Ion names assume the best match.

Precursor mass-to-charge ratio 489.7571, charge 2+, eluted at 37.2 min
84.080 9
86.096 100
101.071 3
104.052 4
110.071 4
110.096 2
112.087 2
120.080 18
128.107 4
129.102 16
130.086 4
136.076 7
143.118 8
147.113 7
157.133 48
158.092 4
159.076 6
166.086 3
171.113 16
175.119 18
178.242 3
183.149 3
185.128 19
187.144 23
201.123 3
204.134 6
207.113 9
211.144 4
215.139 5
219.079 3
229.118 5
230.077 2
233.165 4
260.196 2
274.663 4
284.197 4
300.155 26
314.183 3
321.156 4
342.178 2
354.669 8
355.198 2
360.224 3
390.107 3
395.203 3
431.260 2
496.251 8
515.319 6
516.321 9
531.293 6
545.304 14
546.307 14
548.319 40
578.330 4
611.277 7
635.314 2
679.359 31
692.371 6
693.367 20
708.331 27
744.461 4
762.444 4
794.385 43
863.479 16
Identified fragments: 86.096 -> immonium L/I; 104.052 -> immonium M; 112.087 -> immonium R-NH3; 136.076 -> immonium Y; 157.133 -> a2; 158.092 -> y1-NH3; 175.119 -> y1; 183.149 -> internal PL-CO; 185.128 -> b2; 201.123 -> internal LD-CO; 211.144 -> internal PL; 229.118 -> internal LD; 274.663 -> y4++; 300.155 -> b3; 321.156 -> y2-NH3; 531.293 -> y4-NH3; 548.319 -> y4; 679.359 -> y5; 794.385 -> y6
Likeliest peptide: ALDMPLYR
Est. probability: 0.99
PTMs: none | Chemical formula: C44H71N11O12S | Calculated monoisotopic mass: 977.5004 Da | Explained intensity: 53% | Bond coverage: 4 of 7 | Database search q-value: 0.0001 | From protein: Enolase (eno, A0A2A6EF08) | Protein's organism: Prevotella intermedia | Observed mass: 977.500 Da

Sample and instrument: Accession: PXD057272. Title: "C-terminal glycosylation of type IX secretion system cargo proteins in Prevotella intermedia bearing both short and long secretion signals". Sample source (organism): Prevotella intermedia ATCC 25611 = DSM 20706. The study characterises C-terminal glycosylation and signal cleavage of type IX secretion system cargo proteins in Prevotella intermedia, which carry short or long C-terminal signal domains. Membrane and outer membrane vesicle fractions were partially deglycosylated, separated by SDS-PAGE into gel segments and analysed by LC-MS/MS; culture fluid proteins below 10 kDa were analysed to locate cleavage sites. The sample: strain: ATCC 25611; medium: brain-heart infusion and tryptic soy broth with hemin, vitamin K and cysteine; time: 24 h growth. The protease here was trypsin. Run on Orbitrap Fusion Lumos.